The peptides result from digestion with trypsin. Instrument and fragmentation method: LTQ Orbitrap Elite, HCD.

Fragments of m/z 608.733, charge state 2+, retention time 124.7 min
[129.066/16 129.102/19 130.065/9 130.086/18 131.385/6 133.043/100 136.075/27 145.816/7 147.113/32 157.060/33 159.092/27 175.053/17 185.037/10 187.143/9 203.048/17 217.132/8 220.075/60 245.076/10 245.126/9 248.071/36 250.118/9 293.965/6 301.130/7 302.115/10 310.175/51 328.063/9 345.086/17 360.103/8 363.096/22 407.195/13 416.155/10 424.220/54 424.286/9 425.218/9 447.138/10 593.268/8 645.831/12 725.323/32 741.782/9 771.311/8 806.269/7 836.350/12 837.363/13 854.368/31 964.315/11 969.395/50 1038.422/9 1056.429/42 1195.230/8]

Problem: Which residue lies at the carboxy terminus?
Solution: It is lysine (K).

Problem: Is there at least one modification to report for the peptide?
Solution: Yes. Reportable: carbamidomethylation on C1.

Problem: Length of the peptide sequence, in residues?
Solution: 9 residues long.

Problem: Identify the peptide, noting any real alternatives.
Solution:
* C[+57.0215]SDEDWNYK 0.99

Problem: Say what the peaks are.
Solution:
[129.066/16 [?] 129.102/19 [y1-H2O] 130.065/9 [?] 130.086/18 [y1-NH3] 131.385/6 [?] 133.043/100 [a1] 136.075/27 [imm(Y)] 145.816/7 [?] 147.113/32 [y1] 157.060/33 [?] 159.092/27 [imm(W)] 175.053/17 [?] 185.037/10 [?] 187.143/9 [?] 203.048/17 [?] 217.132/8 [?] 220.075/60 [a2] 245.076/10 [DE internal] 245.126/9 [?] 248.071/36 [b2] 250.118/9 [?] 293.965/6 [?] 301.130/7 [WN internal] 302.115/10 [DW internal] 310.175/51 [y2] 328.063/9 [?] 345.086/17 [b3-H2O] 360.103/8 [DED internal] 363.096/22 [b3] 407.195/13 [y3-NH3] 416.155/10 [DWN internal] 424.220/54 [y3] 424.286/9 [?] 425.218/9 [?] 447.138/10 [SDED internal] 593.268/8 [y4-NH3] 645.831/12 [?] 725.323/32 [y5] 741.782/9 [?] 771.311/8 [?] 806.269/7 [?] 836.350/12 [y6-H2O] 837.363/13 [?] 854.368/31 [y6] 964.315/11 [?] 969.395/50 [y7] 1038.422/9 [y8-H2O] 1056.429/42 [y8] 1195.230/8 [?]]